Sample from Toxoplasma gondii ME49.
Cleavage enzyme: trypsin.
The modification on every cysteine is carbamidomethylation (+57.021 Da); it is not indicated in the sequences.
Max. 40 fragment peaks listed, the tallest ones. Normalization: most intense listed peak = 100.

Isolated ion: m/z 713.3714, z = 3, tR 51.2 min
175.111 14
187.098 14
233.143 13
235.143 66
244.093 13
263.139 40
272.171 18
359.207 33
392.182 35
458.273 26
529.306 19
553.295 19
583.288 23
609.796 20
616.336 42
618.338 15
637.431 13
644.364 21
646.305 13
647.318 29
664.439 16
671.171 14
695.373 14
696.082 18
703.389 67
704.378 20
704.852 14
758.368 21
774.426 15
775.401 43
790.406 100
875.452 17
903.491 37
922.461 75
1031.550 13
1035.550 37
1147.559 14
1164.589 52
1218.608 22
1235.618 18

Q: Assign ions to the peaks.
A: y2 (272.17) | y3 (359.21) | y4 (458.27) | y5 (529.31) | y6 (616.34) | y8 (790.41) | y9 (903.49) | y11 (1031.55) | b7 (774.43) | b11 (1164.59) | b12 (1235.62) | b11-NH3 (1147.56) | b12-NH3 2+ (609.80) | internal GEG (244.09)

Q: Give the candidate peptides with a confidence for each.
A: QIHPGQLFGEGALSSSAVSPR, probability 99%

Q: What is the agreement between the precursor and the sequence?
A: Computed m/z 713.3711, giving +0.4 ppm error.